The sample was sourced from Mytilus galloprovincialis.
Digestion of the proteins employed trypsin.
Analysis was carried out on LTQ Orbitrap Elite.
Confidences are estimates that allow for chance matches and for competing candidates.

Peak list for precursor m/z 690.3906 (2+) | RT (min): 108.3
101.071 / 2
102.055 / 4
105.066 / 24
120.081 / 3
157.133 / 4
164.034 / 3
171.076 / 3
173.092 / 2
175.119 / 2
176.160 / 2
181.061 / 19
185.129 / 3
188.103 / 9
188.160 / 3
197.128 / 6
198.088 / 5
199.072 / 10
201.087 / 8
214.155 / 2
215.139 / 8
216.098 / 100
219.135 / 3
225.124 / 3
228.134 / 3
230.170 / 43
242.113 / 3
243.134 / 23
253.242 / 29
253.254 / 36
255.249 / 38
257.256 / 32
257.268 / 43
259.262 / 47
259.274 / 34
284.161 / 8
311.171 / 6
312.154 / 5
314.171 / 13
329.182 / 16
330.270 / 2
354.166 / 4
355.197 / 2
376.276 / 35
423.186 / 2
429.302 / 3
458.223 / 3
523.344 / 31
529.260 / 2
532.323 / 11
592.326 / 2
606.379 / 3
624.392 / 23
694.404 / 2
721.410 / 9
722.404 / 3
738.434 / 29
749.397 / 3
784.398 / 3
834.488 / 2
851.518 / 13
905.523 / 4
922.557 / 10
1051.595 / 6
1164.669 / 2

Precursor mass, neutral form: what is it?
Result 1378.767 Da; calc: (m/z − 1.00728) × 2.

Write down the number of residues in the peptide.
Residue count: 10.

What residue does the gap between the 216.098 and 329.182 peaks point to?
That is a gap of 113.084, so it matches leucine or isoleucine (L/I) (residue mass 113.084).

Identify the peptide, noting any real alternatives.
SQLEALNTFK[TMT6plex]
ID confidence: near certain, 99%

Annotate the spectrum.
y1 (376.28), y2 (523.34), y3 (624.39), y4 (738.43), y5 (851.52), y6 (922.56), y7 (1051.60), b2 (216.10), b3 (329.18), b4 (458.22), b5 (529.26), y3-H2O (606.38), y4-NH3 (721.41), y5-NH3 (834.49), y6-NH3 (905.52), b2-H2O (198.09), b2-NH3 (199.07), b3-H2O (311.17), b3-NH3 (312.15), a2 (188.10), internal-LEA (314.17), imm Q (101.07), imm E (102.06), imm F (120.08), whole tag (230.17)